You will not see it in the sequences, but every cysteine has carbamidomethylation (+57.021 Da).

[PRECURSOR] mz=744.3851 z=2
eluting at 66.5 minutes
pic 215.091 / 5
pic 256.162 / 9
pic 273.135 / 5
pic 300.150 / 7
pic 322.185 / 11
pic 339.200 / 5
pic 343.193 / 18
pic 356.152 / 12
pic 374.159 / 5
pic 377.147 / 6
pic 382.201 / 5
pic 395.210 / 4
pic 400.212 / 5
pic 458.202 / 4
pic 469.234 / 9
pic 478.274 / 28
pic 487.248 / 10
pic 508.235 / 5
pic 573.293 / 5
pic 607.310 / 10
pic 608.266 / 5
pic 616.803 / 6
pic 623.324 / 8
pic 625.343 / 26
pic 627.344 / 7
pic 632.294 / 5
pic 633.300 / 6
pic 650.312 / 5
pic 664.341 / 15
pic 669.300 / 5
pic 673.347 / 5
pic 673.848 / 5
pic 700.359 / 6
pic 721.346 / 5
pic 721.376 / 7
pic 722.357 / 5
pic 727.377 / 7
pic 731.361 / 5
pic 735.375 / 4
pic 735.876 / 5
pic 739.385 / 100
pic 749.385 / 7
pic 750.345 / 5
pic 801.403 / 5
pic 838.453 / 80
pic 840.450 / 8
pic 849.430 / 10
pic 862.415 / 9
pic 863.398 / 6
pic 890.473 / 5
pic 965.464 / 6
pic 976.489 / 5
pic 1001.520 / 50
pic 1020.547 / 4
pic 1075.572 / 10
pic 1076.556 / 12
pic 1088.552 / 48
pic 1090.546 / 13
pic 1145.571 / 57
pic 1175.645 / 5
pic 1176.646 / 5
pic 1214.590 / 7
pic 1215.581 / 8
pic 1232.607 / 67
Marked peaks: y(2) (322.185), y(4) (478.274), y(5) (625.343), y(6) (739.385), y(7) (838.453), y(8) (1001.520), y(9) (1088.552), y(10) (1145.571), y(10)++ (573.293), y(11) (1232.607), y(11)++ (616.803), y(12)++ (673.347), b(3) (256.162), b(4) (343.193), b(5) (400.212), b(6) (487.248), b(7) (650.312), b(8) (749.385), y(6)-NH3 (722.357), y(11)-H2O (1214.590), y(11)-NH3 (1215.581), y(12)-H2O++ (664.341), y(13)-NH3++ (700.359), b(6)-H2O (469.234), b(7)-H2O (632.294), b(8)-H2O (731.361), precursor-H2O++ (735.375), precursor-NH3++ (735.876), y(12)++ iso1 (673.848)
Matches:
1. AALSGSYVNFGVFR: 99%
Cleavages seen: 10 of 13; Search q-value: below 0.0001; Source protein: Exportin-7 (XPO7, Q9UIA9); Protein positions: 841-854; Taxon: Homo sapiens; Neutral mass: 1486.756 Da

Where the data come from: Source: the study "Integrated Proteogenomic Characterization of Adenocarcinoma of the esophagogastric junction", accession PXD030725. Sample origin: Homo sapiens. Recorded for this sample: material: esophagogastric junction tissue. Protease: trypsin. Mass spectrometer: autoflex.